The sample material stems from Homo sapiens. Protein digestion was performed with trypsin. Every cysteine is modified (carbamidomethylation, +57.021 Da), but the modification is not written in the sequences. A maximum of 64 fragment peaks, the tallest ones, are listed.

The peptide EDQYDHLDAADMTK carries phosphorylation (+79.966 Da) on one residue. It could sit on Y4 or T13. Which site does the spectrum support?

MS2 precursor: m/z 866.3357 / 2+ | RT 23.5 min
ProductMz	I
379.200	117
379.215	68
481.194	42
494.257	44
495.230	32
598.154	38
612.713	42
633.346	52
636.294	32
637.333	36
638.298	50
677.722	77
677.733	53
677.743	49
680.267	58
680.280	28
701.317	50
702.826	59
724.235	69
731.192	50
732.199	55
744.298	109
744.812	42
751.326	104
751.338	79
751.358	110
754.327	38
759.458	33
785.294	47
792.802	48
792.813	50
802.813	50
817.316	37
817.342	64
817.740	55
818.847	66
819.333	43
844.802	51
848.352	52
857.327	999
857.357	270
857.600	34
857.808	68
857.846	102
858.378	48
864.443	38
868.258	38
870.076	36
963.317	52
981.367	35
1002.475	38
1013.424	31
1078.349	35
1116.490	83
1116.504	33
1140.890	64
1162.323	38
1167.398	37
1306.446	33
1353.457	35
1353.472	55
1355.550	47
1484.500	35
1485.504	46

It is on Y4, making the peptide EDQY[Phospho]DHLDAADMTK. It is Y4, and not T13, that fits y3 at 379.200, b5 at 731.192 and y7 at 751.326.

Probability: 99%
Labelled peaks: 379.200 = y3; 598.154 = b4-H2O; 636.294 = y6; 680.267 = y11++; 731.192 = b5; 744.298 = y12++; 751.326 = y7; 792.802 = y13-H2O++; 817.342 = p-H3PO4++; 857.327 = p-H2O++; 857.808 = p-NH3++; 868.258 = b6; 963.317 = b7-H2O; 1078.349 = b8-H2O; 1116.504 = y10; 1167.398 = b9; 1353.457 = b11; 1484.500 = b12; 1485.504 = b12 isotope